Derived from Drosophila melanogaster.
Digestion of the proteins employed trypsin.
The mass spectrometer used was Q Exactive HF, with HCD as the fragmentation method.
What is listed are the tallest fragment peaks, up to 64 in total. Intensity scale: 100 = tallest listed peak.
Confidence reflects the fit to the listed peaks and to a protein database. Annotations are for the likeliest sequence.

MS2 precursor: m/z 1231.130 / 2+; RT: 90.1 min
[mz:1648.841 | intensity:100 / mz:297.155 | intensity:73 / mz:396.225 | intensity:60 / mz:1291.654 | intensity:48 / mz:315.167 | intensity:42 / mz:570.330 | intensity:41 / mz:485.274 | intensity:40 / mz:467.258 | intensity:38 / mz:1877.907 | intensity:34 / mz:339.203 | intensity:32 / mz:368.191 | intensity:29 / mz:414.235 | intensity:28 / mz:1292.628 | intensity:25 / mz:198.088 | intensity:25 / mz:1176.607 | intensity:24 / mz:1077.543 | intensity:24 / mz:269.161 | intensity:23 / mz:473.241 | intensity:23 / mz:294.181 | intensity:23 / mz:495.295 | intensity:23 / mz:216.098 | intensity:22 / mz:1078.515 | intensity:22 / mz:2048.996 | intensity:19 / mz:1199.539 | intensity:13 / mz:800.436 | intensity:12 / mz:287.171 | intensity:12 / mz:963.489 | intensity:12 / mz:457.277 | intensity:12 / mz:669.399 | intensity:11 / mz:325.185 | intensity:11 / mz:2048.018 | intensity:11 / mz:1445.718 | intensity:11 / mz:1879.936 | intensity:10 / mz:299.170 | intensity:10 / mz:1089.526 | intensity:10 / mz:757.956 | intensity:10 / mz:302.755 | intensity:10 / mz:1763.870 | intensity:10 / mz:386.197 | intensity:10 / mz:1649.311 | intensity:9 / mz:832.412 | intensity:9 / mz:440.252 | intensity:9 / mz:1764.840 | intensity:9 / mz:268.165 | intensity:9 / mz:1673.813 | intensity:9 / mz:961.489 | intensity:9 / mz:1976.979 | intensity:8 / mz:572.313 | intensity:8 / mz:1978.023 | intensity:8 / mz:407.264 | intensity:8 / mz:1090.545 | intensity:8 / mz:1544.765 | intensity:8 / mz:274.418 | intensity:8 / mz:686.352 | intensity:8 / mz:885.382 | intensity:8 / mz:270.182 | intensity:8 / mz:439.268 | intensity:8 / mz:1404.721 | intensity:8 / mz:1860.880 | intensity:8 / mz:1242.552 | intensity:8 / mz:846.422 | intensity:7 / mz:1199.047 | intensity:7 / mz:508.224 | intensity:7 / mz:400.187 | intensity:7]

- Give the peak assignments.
  294.18 y2 +FK, 407.26 y3 +L, 570.33 y4 +Y, 669.40 y5 +V, 800.44 y6 +M, 1077.54 y8 +NY, 1176.61 y9 +V, 1404.72 y11 +ID, 1648.84 y13 +PF, 1763.87 y14 +D, 1877.91 y15 +N, 1976.98 y16 +V, 2048.02 y17 +A, 216.10 b3 +GAS, 315.17 b4 +V, 414.24 b5 +V, 485.27 b6 +A, 1860.88 y15-NH3, 198.09 b3-H2O, 297.16 b4-H2O, 396.23 b5-H2O, 467.26 b6-H2O, 287.17 a4, 457.28 a6, 270.18 int(VVA), 473.24 int(DPFI), 508.22 int(VNYM), 686.35 int(PFIDVN)

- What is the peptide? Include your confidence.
    GASVVAVNDPFIDVNYMVYLFK (confident, 99%)

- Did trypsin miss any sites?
  Missed cleavages: none.